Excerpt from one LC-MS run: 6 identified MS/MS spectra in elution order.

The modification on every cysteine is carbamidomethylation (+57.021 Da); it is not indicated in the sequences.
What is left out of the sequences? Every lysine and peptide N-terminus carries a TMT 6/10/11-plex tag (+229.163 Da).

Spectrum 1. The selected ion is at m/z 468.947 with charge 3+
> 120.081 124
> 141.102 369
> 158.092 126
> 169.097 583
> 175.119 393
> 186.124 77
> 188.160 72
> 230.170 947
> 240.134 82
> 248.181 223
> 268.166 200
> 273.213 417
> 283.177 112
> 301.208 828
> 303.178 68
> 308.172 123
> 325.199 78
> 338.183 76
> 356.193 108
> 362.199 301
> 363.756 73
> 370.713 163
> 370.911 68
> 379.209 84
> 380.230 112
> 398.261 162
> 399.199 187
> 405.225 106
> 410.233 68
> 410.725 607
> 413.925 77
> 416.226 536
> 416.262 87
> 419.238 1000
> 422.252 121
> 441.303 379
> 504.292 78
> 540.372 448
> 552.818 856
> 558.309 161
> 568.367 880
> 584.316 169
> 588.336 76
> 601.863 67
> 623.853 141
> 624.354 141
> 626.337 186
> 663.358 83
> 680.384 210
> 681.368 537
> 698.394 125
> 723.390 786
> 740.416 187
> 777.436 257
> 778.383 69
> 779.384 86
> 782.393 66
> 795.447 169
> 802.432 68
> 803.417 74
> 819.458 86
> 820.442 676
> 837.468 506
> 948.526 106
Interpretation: APAVPPARPGSR (confidence 0.99)
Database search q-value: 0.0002
Residues whose order the peaks leave open: A3-V4, P6-R8, P9-S11
Peak annotations: {"419.238": "y8 2+", "230.170": "whole tag", "568.367": "b4", "552.818": "y11 2+", "301.208": "b1", "723.390": "y7-NH3", "820.442": "y8-NH3", "410.725": "y8-NH3 2+", "169.097": "int. PA", "416.226": "y4", "837.468": "y8", "540.372": "a4", "273.213": "a1", "175.119": "y1", "441.303": "a3", "141.102": "int. PA-CO", "362.199": "y7-NH3 2+", "268.166": "int. PAV", "740.416": "y7", "399.199": "y4-NH3", "626.337": "y6-NH3", "370.713": "y7 2+", "398.261": "b2", "158.092": "y1-NH3", "422.252": "int. PPAR", "819.458": "y8-H2O", "504.292": "y10 2+", "325.199": "int. PAR", "410.233": "y8-H2O 2+"}

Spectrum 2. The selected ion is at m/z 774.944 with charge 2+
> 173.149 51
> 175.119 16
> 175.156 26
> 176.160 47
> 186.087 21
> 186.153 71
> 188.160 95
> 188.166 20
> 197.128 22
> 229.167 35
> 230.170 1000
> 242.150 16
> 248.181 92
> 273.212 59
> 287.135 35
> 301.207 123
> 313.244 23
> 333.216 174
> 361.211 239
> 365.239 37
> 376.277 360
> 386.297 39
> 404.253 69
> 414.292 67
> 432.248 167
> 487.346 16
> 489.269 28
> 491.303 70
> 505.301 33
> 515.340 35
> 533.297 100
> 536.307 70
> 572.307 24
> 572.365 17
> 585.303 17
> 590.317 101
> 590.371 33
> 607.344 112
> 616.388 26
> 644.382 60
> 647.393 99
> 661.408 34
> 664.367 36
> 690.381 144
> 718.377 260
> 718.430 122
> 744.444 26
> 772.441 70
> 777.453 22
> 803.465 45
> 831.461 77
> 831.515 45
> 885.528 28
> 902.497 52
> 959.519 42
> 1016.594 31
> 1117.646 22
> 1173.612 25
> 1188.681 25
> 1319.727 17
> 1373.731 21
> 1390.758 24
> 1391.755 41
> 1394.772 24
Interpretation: MATGQIAGVDK (confidence 0.99)
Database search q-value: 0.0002
Residues whose order the peaks leave open: none
Peak annotations: {"230.170": "whole tag", "376.277": "y1", "718.377": "b5", "361.211": "b1", "333.216": "a1", "432.248": "b2", "690.381": "a5", "718.430": "y5", "590.317": "b4", "533.297": "b3", "647.393": "y4", "831.461": "b6", "491.303": "y2", "404.253": "a2", "902.497": "b7", "803.465": "a6", "831.515": "y6", "959.519": "b8", "287.135": "int. TGQ", "590.371": "y3", "505.301": "a3", "1016.594": "y8", "1173.612": "b10", "1188.681": "y10", "572.307": "b4-H2O", "1117.646": "y9", "186.087": "int. GQ", "572.365": "y3-H2O", "242.150": "int. QI"}

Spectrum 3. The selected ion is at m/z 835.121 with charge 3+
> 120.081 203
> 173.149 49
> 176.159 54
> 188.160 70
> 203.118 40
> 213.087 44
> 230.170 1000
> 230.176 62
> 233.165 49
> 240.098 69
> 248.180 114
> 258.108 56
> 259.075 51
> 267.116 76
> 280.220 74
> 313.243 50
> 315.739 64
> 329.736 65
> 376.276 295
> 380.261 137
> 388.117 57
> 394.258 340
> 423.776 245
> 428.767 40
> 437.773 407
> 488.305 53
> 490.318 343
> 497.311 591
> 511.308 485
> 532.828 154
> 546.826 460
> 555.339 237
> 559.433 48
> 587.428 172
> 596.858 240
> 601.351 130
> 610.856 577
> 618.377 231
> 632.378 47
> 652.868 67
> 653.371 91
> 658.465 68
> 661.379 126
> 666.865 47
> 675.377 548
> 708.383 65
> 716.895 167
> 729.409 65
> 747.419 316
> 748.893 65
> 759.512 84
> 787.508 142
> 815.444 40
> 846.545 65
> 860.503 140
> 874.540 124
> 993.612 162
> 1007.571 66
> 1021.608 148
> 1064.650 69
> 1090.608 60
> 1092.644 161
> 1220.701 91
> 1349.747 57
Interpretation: KAESFAQEM[Oxidation]FIEQNK (confidence 0.99)
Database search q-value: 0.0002
Residues whose order the peaks leave open: none
Peak annotations: {"230.170": "whole tag", "610.856": "b7 2+", "675.377": "b8 2+", "511.308": "b5 2+", "546.826": "b6 2+", "437.773": "b4 2+", "490.318": "y2", "394.258": "b3 2+", "747.419": "y4", "376.276": "y1", "618.377": "y3", "120.081": "imm. F", "587.428": "b1", "993.612": "a5", "1092.644": "b6", "1021.608": "b5", "787.508": "b3", "860.503": "y5", "601.351": "y3-NH3", "874.540": "b4", "1220.701": "b7", "759.512": "a3", "1064.650": "a6", "240.098": "int. QE-H2O", "658.465": "b2", "1007.571": "y6", "748.893": "b9 2+", "329.736": "b2 2+", "729.409": "y4-H2O", "846.545": "a4", "1090.608": "y7-CH4SO", "1349.747": "b8", "258.108": "int. QE", "559.433": "a1", "666.865": "b8-NH3 2+", "428.767": "b4-H2O 2+"}

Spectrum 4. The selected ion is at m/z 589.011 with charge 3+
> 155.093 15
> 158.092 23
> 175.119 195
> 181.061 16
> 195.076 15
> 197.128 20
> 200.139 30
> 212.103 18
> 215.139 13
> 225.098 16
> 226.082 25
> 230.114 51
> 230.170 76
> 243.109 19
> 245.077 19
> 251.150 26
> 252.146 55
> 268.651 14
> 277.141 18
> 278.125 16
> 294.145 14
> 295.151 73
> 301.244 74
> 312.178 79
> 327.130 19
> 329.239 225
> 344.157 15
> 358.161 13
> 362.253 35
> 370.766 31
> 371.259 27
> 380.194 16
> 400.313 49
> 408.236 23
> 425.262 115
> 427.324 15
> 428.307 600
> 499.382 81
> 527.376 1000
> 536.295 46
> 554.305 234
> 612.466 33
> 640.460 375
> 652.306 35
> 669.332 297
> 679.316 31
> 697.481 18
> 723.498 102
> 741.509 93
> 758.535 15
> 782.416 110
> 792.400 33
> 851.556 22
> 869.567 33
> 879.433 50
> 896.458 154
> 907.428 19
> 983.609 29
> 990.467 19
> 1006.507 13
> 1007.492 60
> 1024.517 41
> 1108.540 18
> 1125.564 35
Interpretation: VVVITQNIDELHR (confidence 0.99)
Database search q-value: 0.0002
Residues whose order the peaks leave open: none
Peak annotations: {"527.376": "b3", "428.307": "b2", "640.460": "b4", "669.332": "y5", "554.305": "y4", "329.239": "b1", "175.119": "y1", "896.458": "y7", "425.262": "y3", "782.416": "y6", "723.498": "b5-H2O", "741.509": "b5", "499.382": "a3", "312.178": "y2", "230.170": "whole tag", "301.244": "a1", "295.151": "y2-NH3", "1007.492": "y8-NH3", "230.114": "int. TQ", "879.433": "y7-NH3", "400.313": "a2", "536.295": "y4-H2O", "1024.517": "y8", "1125.564": "y9", "652.306": "y5-NH3", "869.567": "b6", "612.466": "a4", "983.609": "b7", "251.150": "int. LH", "408.236": "y3-NH3", "158.092": "y1-NH3", "851.556": "b6-H2O", "197.128": "int. IT-H2O", "245.077": "int. DE", "243.109": "int. QN", "212.103": "int. TQ-H2O", "1108.540": "y9-NH3", "380.194": "int. ELH", "344.157": "int. TQN", "268.651": "y4-H2O 2+", "358.161": "int. IDE", "215.139": "int. IT", "1006.507": "y8-H2O"}

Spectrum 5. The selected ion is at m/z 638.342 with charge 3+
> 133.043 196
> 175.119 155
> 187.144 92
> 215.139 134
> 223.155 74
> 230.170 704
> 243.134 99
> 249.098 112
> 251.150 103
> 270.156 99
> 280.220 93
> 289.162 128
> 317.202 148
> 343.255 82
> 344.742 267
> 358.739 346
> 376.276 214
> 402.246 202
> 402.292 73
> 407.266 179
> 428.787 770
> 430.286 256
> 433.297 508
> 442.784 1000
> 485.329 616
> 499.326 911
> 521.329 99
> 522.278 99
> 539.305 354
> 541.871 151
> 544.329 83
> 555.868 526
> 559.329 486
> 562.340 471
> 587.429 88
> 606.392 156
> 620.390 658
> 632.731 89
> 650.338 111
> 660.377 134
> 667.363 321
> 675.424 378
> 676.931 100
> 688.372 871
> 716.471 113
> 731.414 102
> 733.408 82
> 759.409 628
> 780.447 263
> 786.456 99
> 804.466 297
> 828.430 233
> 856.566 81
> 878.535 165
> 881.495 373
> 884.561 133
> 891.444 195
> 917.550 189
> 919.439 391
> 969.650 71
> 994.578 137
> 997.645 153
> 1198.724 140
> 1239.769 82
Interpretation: SIEEACLTLQHLNR (confidence 0.99)
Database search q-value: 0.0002
Residues whose order the peaks leave open: none
Peak annotations: {"688.372": "b4", "230.170": "whole tag", "759.409": "b5", "559.329": "b3", "919.439": "b6", "881.495": "y7", "539.305": "y4", "667.363": "y5", "780.447": "y6", "430.286": "b2", "402.246": "y3", "133.043": "imm. C(cam)", "891.444": "a6", "175.119": "y1", "317.202": "b1", "994.578": "y8", "660.377": "a4", "289.162": "y2", "650.338": "y5-NH3", "731.414": "a5", "270.156": "y4 2+", "522.278": "y4-NH3", "402.292": "a2"}
Likely also present: KEPALLELEGK, charge 3, m/z 638.73; its peaks: y1 376.276, y2 433.297, y3 562.340, y4 675.424, b2 716.471, y5 804.466, b4 884.561, y6 917.550, b5 997.645, y9 1198.724, b7 1239.769

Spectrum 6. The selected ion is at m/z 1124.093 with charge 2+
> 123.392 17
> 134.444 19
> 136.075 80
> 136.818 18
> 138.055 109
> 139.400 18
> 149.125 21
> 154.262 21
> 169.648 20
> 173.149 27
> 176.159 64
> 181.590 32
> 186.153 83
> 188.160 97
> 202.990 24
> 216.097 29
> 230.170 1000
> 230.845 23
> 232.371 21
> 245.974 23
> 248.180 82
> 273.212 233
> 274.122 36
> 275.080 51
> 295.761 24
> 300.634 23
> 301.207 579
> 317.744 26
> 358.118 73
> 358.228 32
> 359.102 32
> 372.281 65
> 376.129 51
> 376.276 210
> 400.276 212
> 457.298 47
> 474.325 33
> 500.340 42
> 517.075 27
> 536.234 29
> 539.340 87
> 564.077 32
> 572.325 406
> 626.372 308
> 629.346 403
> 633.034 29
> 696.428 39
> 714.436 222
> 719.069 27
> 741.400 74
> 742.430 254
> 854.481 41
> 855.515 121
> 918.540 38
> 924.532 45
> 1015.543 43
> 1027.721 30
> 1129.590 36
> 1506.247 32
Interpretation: AVGDGILCNTYIDSYK (confidence 0.99)
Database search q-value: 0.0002
Residues whose order the peaks leave open: T10-Y11
Peak annotations: {"230.170": "whole tag", "301.207": "b1", "572.325": "b4", "629.346": "b5", "626.372": "y3", "742.430": "b6", "273.212": "a1", "714.436": "a6", "400.276": "b2", "376.276": "y1", "855.515": "b7", "539.340": "y2", "136.075": "imm. Y", "741.400": "y4", "358.118": "int. CNT-H2O", "372.281": "a2", "376.129": "int. CNT", "275.080": "int. CN", "457.298": "b3", "1015.543": "b8", "854.481": "y5", "274.122": "int. LC", "1129.590": "b9", "216.097": "int. NT"}

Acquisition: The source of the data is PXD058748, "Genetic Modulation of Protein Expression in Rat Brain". The sample is from Rattus norvegicus. Recorded for this sample: material: whole brain. Proteolysis: trypsin. Instrument: Orbitrap Fusion (fragmentation by HCD).